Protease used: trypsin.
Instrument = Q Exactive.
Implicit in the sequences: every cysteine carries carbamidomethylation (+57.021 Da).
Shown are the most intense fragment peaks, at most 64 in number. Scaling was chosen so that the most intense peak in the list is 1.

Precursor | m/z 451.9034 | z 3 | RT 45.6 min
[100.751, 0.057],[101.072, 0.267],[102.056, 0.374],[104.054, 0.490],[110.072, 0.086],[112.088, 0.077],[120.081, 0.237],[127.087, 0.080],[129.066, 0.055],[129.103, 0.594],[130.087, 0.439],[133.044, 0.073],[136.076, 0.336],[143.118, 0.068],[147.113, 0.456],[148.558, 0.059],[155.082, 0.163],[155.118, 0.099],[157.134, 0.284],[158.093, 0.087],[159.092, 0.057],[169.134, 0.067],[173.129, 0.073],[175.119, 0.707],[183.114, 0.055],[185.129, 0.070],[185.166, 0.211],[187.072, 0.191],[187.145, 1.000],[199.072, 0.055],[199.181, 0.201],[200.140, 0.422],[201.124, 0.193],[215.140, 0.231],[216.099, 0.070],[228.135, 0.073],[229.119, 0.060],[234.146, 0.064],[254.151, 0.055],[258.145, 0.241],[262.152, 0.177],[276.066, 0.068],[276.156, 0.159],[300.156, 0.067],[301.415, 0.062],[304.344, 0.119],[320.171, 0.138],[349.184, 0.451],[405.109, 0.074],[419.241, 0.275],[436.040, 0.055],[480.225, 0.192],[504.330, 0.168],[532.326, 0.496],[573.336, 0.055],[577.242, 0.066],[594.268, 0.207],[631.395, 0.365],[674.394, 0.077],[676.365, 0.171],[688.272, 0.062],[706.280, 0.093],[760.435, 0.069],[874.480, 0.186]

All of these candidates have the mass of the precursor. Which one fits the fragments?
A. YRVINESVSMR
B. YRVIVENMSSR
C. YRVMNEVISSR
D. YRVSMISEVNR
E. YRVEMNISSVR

B, which is YRVIVENMSSR. Matched ions (b and y): 4 for A, 11 for B, 5 for C, 3 for D and 3 for E.

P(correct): 0.99
Interpreted peaks:
102.056,immonium E
104.054,immonium M
112.088,immonium R-NH3
136.076,immonium Y
158.093,y1-NH3
175.119,y1
262.152,y2
320.171,b2
349.184,y3
419.241,b3
480.225,y4
504.330,a4
532.326,b4
577.242,y5-NH3
594.268,y5
631.395,b5
706.280,y6-NH3
760.435,b6
874.480,b7